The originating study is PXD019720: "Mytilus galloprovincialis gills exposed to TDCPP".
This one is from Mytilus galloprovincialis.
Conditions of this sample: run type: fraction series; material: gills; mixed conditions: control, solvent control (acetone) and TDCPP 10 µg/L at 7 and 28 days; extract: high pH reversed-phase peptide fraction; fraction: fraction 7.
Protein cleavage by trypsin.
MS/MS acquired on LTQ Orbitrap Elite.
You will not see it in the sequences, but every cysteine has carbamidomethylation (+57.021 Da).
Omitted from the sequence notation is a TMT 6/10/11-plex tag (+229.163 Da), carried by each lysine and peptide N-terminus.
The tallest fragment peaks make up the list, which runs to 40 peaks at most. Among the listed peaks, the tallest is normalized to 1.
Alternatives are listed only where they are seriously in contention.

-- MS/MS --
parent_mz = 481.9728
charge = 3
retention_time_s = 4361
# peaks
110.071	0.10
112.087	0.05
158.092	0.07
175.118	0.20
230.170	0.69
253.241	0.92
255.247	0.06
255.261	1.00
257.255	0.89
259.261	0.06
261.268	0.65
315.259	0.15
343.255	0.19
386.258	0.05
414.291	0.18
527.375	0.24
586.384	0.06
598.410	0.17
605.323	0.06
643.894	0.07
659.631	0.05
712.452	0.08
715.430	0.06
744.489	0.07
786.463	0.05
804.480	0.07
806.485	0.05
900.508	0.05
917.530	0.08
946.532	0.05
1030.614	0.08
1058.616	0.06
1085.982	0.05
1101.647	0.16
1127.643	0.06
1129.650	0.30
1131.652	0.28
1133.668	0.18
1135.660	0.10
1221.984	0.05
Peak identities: 175.118 [y1 +R], 917.530 [y6], 1030.614 [y7 +L], 1101.647 [y8 +A], 343.255 [b1 +L], 414.291 [b2 +A], 527.375 [b3 +L], 598.410 [b4 +A], 712.452 [b5 +N], 158.092 [y1-NH3], 586.384 [y3-NH3], 715.430 [y4-NH3], 900.508 [y6-NH3], 315.259 [a1], 112.087 [imm(R-NH3)], 230.170 [intact tag]
Sequence: LALANEKAR
How sure: 99%
Mods: only the fixed ones
Monoisotopic mass: 1442.8975 Da
Explained intensity: 32%
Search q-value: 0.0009
Protein: U-box domain-containing protein (MGAL_10B000890, A0A8B6HT10)
Position in protein: 1071-1079
Species: Mytilus galloprovincialis
Observed mass: 1442.897 Da
Residues the ladder does not order: E6-A8